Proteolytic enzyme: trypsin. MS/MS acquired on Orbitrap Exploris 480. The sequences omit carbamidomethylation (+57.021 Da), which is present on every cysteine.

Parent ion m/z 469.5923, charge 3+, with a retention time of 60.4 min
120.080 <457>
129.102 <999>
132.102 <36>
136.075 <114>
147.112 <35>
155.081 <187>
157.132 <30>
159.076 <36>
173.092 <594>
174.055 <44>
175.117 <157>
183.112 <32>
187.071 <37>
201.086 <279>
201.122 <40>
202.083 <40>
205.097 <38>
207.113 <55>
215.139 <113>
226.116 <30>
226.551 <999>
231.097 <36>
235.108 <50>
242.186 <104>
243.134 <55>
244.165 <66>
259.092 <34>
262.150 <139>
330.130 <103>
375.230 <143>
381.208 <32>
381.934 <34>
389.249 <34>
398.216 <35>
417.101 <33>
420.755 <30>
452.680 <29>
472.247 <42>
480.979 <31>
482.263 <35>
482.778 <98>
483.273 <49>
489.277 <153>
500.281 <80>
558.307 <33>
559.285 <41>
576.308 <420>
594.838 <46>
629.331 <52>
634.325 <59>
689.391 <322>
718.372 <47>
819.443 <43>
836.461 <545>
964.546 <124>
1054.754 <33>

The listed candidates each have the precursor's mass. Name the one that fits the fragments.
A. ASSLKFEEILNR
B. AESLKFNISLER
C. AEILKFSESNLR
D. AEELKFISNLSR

AEELKFISNLSR, labeled D. b and y ions matched to peaks: 2 for A, 2 for B, 3 for C and 12 for D.

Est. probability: 99%
Fragment matches:
- 120.080: imm F
- 173.092: a2
- 175.117: y1
- 183.112: int. IS-H2O
- 201.086: b2
- 201.122: int. IS
- 202.083: int. SN
- 215.139: int. EL-CO
- 231.097: int. EE-CO
- 242.186: int. LK
- 243.134: int. EL
- 259.092: int. EE
- 262.150: y2
- 330.130: b3
- 375.230: y3
- 472.247: y4-NH3
- 482.778: y8++
- 489.277: y4
- 559.285: y5-NH3
- 576.308: y5
- 594.838: y10-H2O++
- 689.391: y6
- 718.372: b6
- 819.443: y7-NH3
- 836.461: y7
- 964.546: y8